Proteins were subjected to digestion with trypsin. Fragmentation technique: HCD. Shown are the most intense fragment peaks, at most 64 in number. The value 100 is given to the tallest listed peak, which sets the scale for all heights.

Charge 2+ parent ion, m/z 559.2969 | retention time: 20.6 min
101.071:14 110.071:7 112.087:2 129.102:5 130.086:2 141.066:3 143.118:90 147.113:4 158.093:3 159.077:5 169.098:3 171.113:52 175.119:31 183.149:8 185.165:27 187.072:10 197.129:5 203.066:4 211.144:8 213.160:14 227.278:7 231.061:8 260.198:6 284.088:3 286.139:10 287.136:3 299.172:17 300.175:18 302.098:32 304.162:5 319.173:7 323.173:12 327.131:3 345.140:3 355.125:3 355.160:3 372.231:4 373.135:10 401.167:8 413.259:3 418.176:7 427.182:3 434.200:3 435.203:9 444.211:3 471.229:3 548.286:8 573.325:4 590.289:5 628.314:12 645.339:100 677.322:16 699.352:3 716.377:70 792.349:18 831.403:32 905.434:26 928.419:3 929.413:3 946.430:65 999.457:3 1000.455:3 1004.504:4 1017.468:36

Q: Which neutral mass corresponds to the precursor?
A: 1116.579 Da [(m/z − 1.00728) × 2].

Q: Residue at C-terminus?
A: R, arginine.

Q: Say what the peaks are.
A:
| m/z | ion |
|---|---|
| 112.087 | imm. R-NH3 |
| 158.093 | y1-NH3 |
| 175.119 | y1 |
| 185.165 | a2 |
| 213.160 | b2 |
| 287.136 | y6-NH3^2+ |
| 319.173 | y3 |
| 434.200 | y4 |
| 444.211 | y9-H2O^2+ |
| 590.289 | y6 |
| 677.322 | y7 |
| 792.349 | y8 |
| 905.434 | y9 |
| 1004.504 | y10 |

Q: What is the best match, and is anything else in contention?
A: IVIDSGVDSGR, probability 99%

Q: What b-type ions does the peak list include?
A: b2.

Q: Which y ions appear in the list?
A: y1, y3, y4, y6, y7, y8, y9 and y10.